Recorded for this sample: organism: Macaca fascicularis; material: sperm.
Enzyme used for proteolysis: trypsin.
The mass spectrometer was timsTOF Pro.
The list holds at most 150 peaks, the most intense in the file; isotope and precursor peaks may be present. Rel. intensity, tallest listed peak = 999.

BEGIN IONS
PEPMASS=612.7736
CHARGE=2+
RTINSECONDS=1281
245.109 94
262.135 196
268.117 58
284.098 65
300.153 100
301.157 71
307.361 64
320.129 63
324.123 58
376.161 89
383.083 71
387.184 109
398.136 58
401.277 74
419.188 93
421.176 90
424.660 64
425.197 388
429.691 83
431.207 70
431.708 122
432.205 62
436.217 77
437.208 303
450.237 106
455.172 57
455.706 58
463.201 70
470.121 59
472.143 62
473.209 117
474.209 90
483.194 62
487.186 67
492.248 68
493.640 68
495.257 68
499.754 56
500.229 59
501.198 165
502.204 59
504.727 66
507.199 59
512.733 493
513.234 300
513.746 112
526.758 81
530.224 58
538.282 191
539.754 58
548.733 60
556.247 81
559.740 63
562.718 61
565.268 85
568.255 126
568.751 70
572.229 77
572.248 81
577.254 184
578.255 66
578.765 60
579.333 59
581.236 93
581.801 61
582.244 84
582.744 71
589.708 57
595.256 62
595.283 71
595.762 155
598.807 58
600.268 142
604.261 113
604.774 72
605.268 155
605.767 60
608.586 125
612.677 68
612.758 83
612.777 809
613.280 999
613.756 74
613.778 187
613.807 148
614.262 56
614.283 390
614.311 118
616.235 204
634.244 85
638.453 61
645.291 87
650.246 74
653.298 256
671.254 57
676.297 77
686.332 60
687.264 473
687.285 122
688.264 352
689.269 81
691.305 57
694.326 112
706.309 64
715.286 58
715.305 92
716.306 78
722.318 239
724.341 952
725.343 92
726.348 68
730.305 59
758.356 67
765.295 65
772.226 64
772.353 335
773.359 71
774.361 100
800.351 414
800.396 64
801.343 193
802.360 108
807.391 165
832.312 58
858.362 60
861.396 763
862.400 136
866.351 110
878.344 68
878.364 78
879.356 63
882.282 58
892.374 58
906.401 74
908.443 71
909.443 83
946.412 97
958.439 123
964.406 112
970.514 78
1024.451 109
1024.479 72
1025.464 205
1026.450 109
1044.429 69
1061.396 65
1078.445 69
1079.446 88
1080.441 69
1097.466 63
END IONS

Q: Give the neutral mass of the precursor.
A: It is 1223.533 Da, since (m/z − 1.00728) × 2 gives that value.

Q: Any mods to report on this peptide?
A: No, none.

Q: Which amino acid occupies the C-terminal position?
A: The residue is lysine (K).

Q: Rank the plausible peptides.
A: AEYHADIYDK 0.99

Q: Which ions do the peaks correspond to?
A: 245.109 [y2-NH3], 262.135 [y2], 300.153 [internal-ADI], 425.197 [y3], 431.207 [y7²⁺], 437.208 [internal-HADI], 473.209 [b8-H2O²⁺], 483.194 [b4-H2O], 487.186 [internal-YHAD], 501.198 [b4], 502.204 [b4 M+1], 507.199 [internal-DIYD], 512.733 [y8²⁺], 513.234 [y8²⁺ M+1], 538.282 [y4], 568.255 [y9-H2O²⁺], 572.248 [b5], 577.254 [y9²⁺], 604.261 [precursor-NH3²⁺], 653.298 [y5], 687.264 [b6], 688.264 [b6 M+1], 689.269 [b6 M+2], 724.341 [y6], 725.343 [y6 M+1], 726.348 [y6 M+2], 772.353 [a7], 773.359 [a7 M+1], 800.351 [b7], 861.396 [y7], 862.400 [y7 M+1], 1024.479 [y8], 1078.445 [b9], 1079.446 [b9 M+1], 1080.441 [b9 M+2]

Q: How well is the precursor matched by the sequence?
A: The calculated m/z comes out at 612.7802, for an error of -10.8 ppm.

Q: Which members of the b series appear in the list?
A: b4, b5, b6, b7 and b9.

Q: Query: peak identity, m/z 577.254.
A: Peak at m/z 577.254, assigned y9²⁺: the last 9 residues (EYHADIYDK), charge 2+.

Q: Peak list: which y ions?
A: y2, y3, y4, y5, y6, y7, y8 and y9.